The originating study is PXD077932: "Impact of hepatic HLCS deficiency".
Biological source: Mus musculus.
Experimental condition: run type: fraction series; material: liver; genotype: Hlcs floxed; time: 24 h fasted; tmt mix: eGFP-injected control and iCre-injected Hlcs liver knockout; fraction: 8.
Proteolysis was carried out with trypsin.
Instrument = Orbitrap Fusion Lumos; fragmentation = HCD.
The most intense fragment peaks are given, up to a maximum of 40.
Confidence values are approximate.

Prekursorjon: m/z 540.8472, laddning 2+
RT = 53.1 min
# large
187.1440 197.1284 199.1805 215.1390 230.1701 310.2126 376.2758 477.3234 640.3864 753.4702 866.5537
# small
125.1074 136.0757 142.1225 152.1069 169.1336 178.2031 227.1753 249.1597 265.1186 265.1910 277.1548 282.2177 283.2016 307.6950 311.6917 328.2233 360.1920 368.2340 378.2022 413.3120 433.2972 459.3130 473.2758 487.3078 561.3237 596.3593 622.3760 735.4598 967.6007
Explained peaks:
376.2758	y1
477.3234	y2
640.3864	y3
753.4702	y4
866.5537	y5
967.6007	y6
215.1390	b2
328.2233	b3
459.3130	y2-H2O
622.3760	y3-H2O
735.4598	y4-H2O
368.2340	y4-H2O++
197.1284	b2-H2O
310.2126	b3-H2O
187.1440	a2
199.1805	int(IL-CO)
227.1753	int(IL)
249.1597	int(LY-CO)
265.1186	int(YT)
277.1548	int(LY)
360.1920	int(LYT-H2O)
378.2022	int(LYT)
136.0757	immonium Y
230.1701	cleaved tag
ID: LTILYTK(tmt)
Estimated probability: 0.99
Mods: a TMT 6/10/11-plex tag on K7
Elemental formula: C49[13C]4H90N9[15N]O13
Backbone bonds with an ion: 6 of 6
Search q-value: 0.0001
Protein: NADH dehydrogenase [ubiquinone] 1 alpha subcomplex subunit 5 (Ndufa5, Q9CPP6)
Residues: 24-30
Protein's organism: Mus musculus
Residues the ladder does not order: none